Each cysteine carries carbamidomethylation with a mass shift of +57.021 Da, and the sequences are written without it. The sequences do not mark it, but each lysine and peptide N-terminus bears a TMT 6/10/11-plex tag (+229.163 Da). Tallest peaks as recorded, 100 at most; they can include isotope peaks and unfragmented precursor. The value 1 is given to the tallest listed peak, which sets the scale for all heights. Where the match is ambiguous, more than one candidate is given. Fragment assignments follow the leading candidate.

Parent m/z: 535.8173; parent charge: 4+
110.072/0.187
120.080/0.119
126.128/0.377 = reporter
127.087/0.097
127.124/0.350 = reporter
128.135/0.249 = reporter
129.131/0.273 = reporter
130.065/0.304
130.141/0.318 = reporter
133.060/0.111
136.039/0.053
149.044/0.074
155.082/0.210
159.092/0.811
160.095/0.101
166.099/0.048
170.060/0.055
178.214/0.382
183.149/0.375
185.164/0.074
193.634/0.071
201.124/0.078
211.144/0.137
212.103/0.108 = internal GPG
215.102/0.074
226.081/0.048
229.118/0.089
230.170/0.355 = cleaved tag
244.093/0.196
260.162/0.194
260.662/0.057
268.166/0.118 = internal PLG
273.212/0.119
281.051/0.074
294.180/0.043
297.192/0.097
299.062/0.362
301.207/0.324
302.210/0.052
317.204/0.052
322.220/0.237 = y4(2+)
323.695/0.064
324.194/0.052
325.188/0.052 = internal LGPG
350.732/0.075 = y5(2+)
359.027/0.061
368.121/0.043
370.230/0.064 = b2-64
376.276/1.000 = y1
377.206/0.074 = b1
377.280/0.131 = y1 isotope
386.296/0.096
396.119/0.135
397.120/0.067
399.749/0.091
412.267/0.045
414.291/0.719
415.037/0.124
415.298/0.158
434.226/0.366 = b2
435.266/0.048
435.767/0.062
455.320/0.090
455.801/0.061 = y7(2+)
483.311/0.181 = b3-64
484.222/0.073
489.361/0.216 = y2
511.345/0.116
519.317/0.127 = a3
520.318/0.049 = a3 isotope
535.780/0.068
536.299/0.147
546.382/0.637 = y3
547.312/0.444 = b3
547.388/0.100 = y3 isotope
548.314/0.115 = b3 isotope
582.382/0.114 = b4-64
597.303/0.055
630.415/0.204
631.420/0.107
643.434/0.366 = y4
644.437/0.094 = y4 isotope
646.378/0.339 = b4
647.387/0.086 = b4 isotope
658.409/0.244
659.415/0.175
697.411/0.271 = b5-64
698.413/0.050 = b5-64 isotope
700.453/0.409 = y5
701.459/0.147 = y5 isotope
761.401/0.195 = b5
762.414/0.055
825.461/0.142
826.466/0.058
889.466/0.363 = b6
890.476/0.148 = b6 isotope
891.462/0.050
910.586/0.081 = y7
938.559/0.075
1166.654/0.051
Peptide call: M[+15.9949]GLVDQLVEPLGPGIK - 0.99
Calculated mass: 2139.2379 Da; Error: +1.0 ppm; Protein match: Trifunctional enzyme subunit alpha, mitochondrial (Hadha, Q8BMS1); Location: 215-230; Organism: Mus musculus; Neutral mass: 2139.240 Da; Residues whose order the peaks leave open: L7-E9, P10-L11

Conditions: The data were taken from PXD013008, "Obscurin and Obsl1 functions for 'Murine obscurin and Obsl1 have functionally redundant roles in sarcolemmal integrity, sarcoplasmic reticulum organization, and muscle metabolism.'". The sample material stems from Mus musculus. The sample: run type: fraction series; material: tibialis anterior muscle. The digesting enzyme was trypsin. The mass spectrometer used was LTQ Orbitrap Elite, with HCD as the fragmentation method.